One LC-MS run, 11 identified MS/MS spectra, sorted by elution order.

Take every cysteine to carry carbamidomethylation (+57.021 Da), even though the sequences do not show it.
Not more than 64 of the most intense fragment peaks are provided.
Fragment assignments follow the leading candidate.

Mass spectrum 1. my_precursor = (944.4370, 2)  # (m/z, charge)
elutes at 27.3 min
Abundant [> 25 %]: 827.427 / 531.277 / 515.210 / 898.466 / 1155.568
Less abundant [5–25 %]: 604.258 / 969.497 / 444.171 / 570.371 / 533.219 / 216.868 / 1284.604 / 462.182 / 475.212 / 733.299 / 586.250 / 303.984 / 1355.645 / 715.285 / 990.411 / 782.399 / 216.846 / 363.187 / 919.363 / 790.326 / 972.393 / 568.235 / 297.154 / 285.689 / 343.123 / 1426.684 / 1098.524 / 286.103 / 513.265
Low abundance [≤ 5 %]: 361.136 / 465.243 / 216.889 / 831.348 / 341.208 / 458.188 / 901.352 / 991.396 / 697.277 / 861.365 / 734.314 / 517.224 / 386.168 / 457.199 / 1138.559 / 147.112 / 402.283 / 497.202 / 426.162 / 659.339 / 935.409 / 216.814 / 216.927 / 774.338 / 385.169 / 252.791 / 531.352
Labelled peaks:
- y1, 147.112
- y3, 363.187
- y5, 531.277
- y6, 659.339
- y8, 827.427
- y9, 898.466
- y10, 969.497
- y12, 1155.568
- y13, 1284.604
- y14, 1355.645
- y15, 1426.684
- b4, 361.136
- b5, 462.182
- b6, 533.219
- b7, 604.258
- b8, 733.299
- b9, 790.326
- b10, 919.363
- b11, 990.411
- y5-H2O, 513.265
- b3-H2O, 286.103
- b4-H2O, 343.123
- b5-H2O, 444.171
- b6-H2O, 515.210
- b7-H2O, 586.250
- b8-H2O, 715.285
- b10-H2O, 901.352
- b11-H2O, 972.393
- PAQ internal, 297.154
- PASE internal, 385.169
- PAQPA internal, 465.243
Candidates: {"(ac)-SSSGTAAEGEAAPAQPASEK": "almost certain, 99%"}
Protein: Protein DEK (DEK, A0AAA9TCH1)

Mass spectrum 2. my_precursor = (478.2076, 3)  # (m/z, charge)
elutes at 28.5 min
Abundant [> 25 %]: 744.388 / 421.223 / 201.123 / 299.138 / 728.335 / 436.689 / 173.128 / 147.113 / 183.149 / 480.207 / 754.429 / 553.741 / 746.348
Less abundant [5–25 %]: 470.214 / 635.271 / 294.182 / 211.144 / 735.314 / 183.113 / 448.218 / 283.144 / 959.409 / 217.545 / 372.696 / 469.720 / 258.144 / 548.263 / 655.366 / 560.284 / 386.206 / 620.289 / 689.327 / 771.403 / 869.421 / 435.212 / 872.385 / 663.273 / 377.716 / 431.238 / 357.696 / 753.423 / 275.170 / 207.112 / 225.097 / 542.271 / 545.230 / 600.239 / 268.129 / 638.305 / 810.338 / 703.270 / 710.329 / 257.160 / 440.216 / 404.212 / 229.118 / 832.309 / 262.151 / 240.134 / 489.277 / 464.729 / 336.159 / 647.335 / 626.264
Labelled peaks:
- y1, 147.113
- y2, 275.170
- y3, 404.212
- y5, 620.289
- y6, 735.314
- y7, 872.385
- y7++, 436.689
- y8, 959.409
- y8++, 480.207
- y9++, 553.741
- y10++, 635.271
- y2-H2O, 257.160
- y2-NH3, 258.144
- y3-H2O, 386.206
- y9-NH3++, 545.230
- y10-H2O++, 626.264
- a2, 299.138
Candidates: {"YYFSHDTDEQK": "almost certain, 99%"}
Protein: Ubiquitin-like modifier-activating enzyme 6 (UBA6, A4FV03)

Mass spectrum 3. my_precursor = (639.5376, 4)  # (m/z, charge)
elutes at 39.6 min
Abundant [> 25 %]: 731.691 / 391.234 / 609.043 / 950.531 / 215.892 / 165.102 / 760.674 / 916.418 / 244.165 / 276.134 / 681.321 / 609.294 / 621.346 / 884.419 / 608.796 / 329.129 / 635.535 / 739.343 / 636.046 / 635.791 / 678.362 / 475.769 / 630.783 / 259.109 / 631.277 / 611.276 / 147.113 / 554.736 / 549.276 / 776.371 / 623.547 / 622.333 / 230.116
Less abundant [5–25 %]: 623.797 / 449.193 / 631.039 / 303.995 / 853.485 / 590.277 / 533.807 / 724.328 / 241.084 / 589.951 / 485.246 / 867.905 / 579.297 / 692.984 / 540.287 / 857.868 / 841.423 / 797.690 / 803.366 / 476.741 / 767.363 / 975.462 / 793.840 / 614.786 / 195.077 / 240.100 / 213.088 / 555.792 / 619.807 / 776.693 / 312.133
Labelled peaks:
- y1, 147.113
- y4, 579.297
- y5, 678.362
- y6, 841.423
- y7++, 485.246
- y14++, 867.905
- y15++, 916.418
- y15+++, 611.276
- y19+++, 760.674
- y20+++, 803.366
- b2, 276.134
- b6, 724.328
- b14++, 793.840
- b15++, 857.868
- y7-NH3++, 476.741
- y15-CH4SO++, 884.419
- b2-NH3, 259.109
- SSH internal, 312.133
- SSHH internal, 449.193
Candidates: {"FQSSHHPSDM(ox)TSLDQYVERM(ox)K": "highly likely, 90%"}
Protein: Endoplasmin (HSP90B1, Q95M18)

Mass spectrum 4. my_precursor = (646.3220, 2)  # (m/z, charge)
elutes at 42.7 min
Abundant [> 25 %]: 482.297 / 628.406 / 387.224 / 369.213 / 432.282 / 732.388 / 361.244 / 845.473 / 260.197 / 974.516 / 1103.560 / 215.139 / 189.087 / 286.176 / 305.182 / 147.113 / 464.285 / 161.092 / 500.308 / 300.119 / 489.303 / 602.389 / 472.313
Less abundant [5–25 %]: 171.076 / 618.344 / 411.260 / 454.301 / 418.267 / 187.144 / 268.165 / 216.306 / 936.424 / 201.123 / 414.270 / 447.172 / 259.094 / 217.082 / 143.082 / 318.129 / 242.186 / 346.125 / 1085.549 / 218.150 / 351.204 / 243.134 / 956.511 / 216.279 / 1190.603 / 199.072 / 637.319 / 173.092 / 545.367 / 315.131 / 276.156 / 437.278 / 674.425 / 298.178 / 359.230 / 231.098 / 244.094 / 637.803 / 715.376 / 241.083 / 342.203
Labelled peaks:
- y1, 147.113
- y2, 218.150
- y3, 305.182
- y4, 418.267
- y5, 489.303
- y6, 618.344
- y7, 732.388
- y8, 845.473
- y9, 974.516
- y10, 1103.560
- b2, 189.087
- b3, 318.129
- b4, 447.172
- y2-NH3, 201.123
- y9-H2O, 956.511
- y10-H2O, 1085.549
- b2-H2O, 171.076
- b3-H2O, 300.119
- a2, 161.092
- precursor-H2O++, 637.319
- precursor-NH3++, 637.803
- NEA internal, 315.131
- SEE internal, 346.125
Candidates: {"TSEELNEALSAK": "almost certain, 99%"}
Protein: Hook microtubule tethering protein 3 (HOOK3, A0A3Q1LF92)

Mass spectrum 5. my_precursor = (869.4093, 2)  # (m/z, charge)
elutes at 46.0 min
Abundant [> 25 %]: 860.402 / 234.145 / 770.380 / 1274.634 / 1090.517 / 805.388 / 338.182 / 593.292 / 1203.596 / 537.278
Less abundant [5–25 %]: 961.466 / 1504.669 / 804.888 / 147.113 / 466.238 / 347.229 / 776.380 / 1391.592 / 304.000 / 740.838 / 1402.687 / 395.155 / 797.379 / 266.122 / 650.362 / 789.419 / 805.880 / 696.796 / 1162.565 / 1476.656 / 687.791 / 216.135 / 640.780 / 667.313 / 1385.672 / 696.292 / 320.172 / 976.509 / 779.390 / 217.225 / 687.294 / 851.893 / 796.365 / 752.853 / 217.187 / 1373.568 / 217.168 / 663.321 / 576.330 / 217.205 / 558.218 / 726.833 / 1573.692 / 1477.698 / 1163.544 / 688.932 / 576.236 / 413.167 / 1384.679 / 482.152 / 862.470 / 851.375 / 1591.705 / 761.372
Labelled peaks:
- y1, 147.113
- y2, 234.145
- y3, 347.229
- y5, 576.330
- y8, 976.509
- y10++, 663.321
- y12++, 776.380
- y13++, 804.888
- b4, 413.167
- b5, 576.236
- b11, 1391.592
- b11++, 696.292
- b12, 1504.669
- b12++, 752.853
- b13, 1591.705
- b13++, 796.365
- y2-H2O, 216.135
- b4-H2O, 395.155
- b5-H2O, 558.218
- b11-H2O, 1373.568
- b11-H2O++, 687.294
- b11-NH3++, 687.791
- b13-H2O, 1573.692
- precursor-H2O++, 860.402
- b11++ M+1, 696.796
- y13++ M+1, 805.388
Candidates: {"EGPEYWDRETQISK": "almost certain, 99%"}

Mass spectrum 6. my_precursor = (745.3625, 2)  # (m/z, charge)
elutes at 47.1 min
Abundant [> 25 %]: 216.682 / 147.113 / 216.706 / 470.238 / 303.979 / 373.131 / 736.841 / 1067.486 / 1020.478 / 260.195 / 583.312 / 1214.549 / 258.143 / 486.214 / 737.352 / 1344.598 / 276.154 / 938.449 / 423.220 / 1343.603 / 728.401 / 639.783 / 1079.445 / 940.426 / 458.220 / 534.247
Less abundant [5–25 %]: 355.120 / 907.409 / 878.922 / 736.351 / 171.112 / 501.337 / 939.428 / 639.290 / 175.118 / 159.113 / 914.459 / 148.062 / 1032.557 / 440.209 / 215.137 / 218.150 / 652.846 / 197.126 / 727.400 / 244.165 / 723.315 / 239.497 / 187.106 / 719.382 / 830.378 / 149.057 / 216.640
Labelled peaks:
- y1, 147.113
- y2, 276.154
- y3, 423.220
- y7, 907.409
- y8, 1020.478
- b4, 470.238
- b5, 583.312
- b8, 938.449
- b9, 1067.486
- b9++, 534.247
- b10, 1214.549
- b11, 1343.603
- y2-H2O, 258.143
- precursor-H2O++, 736.351
- precursor-NH3++, 736.841
- b11 M+1, 1344.598
Candidates: {"RTPDLPEEEFEK": "almost certain, 99%"}
Protein: Telomeric repeat-binding factor 2-interacting protein 1 (TERF2IP, Q0VCT3)

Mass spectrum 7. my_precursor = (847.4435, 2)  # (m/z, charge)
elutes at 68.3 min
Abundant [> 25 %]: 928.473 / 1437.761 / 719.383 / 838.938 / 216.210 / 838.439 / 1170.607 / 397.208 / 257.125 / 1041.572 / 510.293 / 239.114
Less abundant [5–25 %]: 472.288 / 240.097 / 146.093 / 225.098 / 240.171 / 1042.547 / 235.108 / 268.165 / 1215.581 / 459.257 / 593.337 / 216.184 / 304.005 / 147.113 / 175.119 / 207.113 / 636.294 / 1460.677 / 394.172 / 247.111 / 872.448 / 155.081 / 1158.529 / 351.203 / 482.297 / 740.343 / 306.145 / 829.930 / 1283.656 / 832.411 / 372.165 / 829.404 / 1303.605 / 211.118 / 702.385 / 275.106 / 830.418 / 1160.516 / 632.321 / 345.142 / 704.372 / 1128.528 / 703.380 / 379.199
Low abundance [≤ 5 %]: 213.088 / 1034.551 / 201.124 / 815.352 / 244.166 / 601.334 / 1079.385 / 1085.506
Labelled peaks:
- y1, 175.119
- y4, 472.288
- y5, 601.334
- y6, 702.385
- y8, 928.473
- y9, 1041.572
- y10, 1170.607
- y13, 1437.761
- y13++, 719.383
- b2, 257.125
- b2-H2O, 239.114
- b2-NH3, 240.097
- b4-NH3, 394.172
- b6-NH3, 636.294
- precursor-H2O++, 838.439
- precursor-NH3++, 838.938
- PG internal, 155.081
- SL internal, 201.124
- PGI internal, 268.165
- PGIE internal, 397.208
- PGIEL internal, 510.293
Candidates: {"QQPGIELPETEPSLR": "almost certain, 99%"}
Protein: Zinc finger protein 512 (ZNF512, A4FV61)

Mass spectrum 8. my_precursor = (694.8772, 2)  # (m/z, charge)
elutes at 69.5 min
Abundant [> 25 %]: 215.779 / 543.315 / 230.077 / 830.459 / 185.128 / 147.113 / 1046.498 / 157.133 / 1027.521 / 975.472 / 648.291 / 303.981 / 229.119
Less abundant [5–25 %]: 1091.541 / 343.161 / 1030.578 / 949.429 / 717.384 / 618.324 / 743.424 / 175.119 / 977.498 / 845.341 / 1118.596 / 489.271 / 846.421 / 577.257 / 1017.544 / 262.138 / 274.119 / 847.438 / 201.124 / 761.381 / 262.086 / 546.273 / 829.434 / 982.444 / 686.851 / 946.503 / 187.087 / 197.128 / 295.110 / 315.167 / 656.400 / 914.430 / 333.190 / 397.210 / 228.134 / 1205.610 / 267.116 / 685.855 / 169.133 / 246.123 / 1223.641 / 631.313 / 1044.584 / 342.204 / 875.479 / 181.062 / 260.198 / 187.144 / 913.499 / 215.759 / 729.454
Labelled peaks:
- y1, 147.113
- y2, 262.138
- y5, 543.315
- y6, 656.400
- y7, 743.424
- y8, 830.459
- y9, 977.498
- y10, 1091.541
- y10++, 546.273
- b2, 185.128
- y9-CH4SO, 913.499
- a2, 157.133
- PALD internal, 397.210
Candidates: {"ALINM(ox)SSLPALDK": "almost certain, 99%"}
Protein: Nuclear cap-binding protein subunit 3 (NCBP3, E1BM89)
Looks chimeric with: DNLAEEVEGVASR, 2+, precursor 694.84. Ions: y1 175.119, b2 230.077, y3 333.190, b3 343.161, y6 618.324, y7 717.384, y9 975.472

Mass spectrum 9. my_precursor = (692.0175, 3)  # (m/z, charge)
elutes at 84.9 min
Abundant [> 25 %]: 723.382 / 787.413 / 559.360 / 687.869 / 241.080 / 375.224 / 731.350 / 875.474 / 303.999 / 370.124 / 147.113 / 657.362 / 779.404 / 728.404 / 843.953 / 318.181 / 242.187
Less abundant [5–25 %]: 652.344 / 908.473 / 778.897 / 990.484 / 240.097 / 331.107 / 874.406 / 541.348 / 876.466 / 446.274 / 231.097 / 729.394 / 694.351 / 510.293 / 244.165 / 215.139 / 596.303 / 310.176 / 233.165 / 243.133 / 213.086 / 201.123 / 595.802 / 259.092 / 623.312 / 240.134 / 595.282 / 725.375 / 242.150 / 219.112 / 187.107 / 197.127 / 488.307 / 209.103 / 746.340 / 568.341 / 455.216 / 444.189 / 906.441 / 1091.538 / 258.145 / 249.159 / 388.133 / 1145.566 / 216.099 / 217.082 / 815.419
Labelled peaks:
- y1, 147.113
- y10++, 595.802
- y11++, 652.344
- y12++, 687.869
- y13++, 723.382
- y14++, 787.413
- y15++, 843.953
- y16++, 908.473
- b2, 259.092
- b3, 388.133
- y2-NH3, 258.145
- y14-NH3++, 778.897
- b2-H2O, 241.080
- b3-H2O, 370.124
- a2, 231.097
- y10++ M+1, 596.303
- y14-NH3++ M+1, 779.404
Candidates: {"EEELQAALARVEEETTQK": "highly likely, 90%"}
Protein: Myosin-9 (MYH9, F1MQ37)
Looks chimeric with: VDGHTLASSNTDFAFSLYK, 3+, precursor 691.67. Ions: y2 310.176, y4 510.293, b6 623.312, y5 657.362, b7 694.351, y9 1091.538

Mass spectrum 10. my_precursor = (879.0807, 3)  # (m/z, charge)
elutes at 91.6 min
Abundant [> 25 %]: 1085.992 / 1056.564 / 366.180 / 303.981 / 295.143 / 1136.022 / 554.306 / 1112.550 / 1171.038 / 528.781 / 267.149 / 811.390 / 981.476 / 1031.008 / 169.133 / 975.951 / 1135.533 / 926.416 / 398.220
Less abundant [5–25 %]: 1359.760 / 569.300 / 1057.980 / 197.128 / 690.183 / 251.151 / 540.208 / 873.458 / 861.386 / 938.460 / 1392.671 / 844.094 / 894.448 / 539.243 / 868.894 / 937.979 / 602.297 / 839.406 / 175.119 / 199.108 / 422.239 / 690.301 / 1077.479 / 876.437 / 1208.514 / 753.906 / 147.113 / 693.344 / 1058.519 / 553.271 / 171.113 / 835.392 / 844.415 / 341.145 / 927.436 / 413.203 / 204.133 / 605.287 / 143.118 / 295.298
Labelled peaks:
- y1, 175.119
- y5, 554.306
- y12, 1392.671
- y14++, 811.390
- y15++, 868.894
- y16++, 926.416
- y17++, 975.951
- y19++, 1085.992
- y20++, 1135.533
- y21++, 1171.038
- b2, 295.143
- b3, 366.180
- y19-NH3++, 1077.479
- a2, 267.149
Candidates: {"FFAVGYVDDTQFARFDSDAPNPR": "highly likely, 90%"}

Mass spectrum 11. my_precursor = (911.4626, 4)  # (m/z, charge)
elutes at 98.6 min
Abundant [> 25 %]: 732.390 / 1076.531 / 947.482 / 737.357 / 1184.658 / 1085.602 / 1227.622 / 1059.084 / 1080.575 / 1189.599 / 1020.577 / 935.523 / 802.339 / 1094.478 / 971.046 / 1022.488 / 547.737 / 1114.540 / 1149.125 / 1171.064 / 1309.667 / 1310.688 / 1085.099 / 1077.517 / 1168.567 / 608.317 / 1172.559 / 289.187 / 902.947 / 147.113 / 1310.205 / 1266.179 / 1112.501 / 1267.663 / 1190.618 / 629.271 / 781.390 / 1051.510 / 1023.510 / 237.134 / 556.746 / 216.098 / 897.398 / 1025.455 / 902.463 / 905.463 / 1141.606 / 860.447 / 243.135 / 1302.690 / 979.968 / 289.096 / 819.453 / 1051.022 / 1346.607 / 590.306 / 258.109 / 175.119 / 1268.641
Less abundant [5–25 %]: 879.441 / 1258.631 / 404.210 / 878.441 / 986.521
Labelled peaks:
- y1, 147.113
- y3, 289.187
- y4, 404.210
- y7, 732.390
- y8, 860.447
- y9, 947.482
- y10, 1076.531
- y11, 1189.599
- y12, 1302.690
- y17++, 935.523
- y18++, 971.046
- y19++, 1020.577
- y20++, 1085.099
- y21++, 1149.125
- y22++, 1184.658
- y23++, 1266.179
- b2, 237.134
- b7, 608.317
- b8, 737.357
- b9, 897.398
- b10, 1025.455
- b11, 1112.501
- b11++, 556.746
- b15++, 802.339
- b21++, 1114.540
- b22++, 1171.064
- b23++, 1227.622
- y11-NH3, 1172.559
- b7-H2O, 590.306
- b11-H2O, 1094.478
- b11-H2O++, 547.737
- b12-H2O++, 629.271
- QS internal, 216.098
- LE internal, 243.135
- QE internal, 258.109
- CQ internal, 289.096
- y20++ M+1, 1085.602
Candidates: {"HVAAASAECQSYAQEVAGLRQLLLESQSQLDAAK": "almost certain, 99%"}
Protein: Ribosome binding protein 1 (RRBP1, F1MDC1)

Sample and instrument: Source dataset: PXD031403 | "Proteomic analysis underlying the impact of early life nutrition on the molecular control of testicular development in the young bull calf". Sample origin: Bos taurus. Sample conditions: material: testes parenchyma. The digesting enzyme was trypsin. The measurements used Q Exactive as the mass spectrometer and HCD for fragmentation.